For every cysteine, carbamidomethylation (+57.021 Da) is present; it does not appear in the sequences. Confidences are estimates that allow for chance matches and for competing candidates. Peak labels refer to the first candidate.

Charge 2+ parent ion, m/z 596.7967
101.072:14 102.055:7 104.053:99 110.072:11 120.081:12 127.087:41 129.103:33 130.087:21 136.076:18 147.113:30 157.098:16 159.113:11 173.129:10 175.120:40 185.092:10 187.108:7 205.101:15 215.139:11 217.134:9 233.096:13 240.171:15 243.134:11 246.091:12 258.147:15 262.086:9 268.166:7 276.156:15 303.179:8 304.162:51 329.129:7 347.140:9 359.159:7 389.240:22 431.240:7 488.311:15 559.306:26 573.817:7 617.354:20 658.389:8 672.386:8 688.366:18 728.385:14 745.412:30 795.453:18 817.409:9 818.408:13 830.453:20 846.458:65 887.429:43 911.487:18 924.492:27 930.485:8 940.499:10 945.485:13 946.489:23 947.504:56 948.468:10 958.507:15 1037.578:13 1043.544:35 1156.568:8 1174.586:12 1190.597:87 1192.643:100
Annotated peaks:
m/z 147.113: y1
m/z 276.156: y2
m/z 389.240: y3
m/z 488.311: y4
m/z 617.354: y5
m/z 745.412: y6
m/z 846.458: y7
m/z 947.504: y8
m/z 246.091: b3
m/z 347.140: b4
m/z 129.103: y1-H2O
m/z 130.087: y1-NH3
m/z 258.147: y2-H2O
m/z 728.385: y6-NH3
m/z 930.485: y8-NH3
m/z 329.129: b4-H2O
m/z 359.159: int TQE
m/z 101.072: immonium Q
m/z 102.055: immonium E
m/z 104.053: immonium M
First choice: GGMTTQEVLEK - 99%
Modifications: none | Molecular formula: C49H85N13O19S | Precursor mass error: -1.4 ppm | Cleavages seen: 8 of 10 | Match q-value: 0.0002 | Taxon: Trypanosoma brucei | Neutral mass: 1191.579 Da

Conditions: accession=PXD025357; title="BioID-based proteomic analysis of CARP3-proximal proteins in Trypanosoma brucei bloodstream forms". Taxonomy: Trypanosoma brucei. Sample details: material: cells; time: bloodstream form. The enzyme used for digestion was trypsin. Instrument for these spectra: Q Exactive. The peak lists were processed by MaxQuant, which moves fragments of known charge to their 1+ m/z.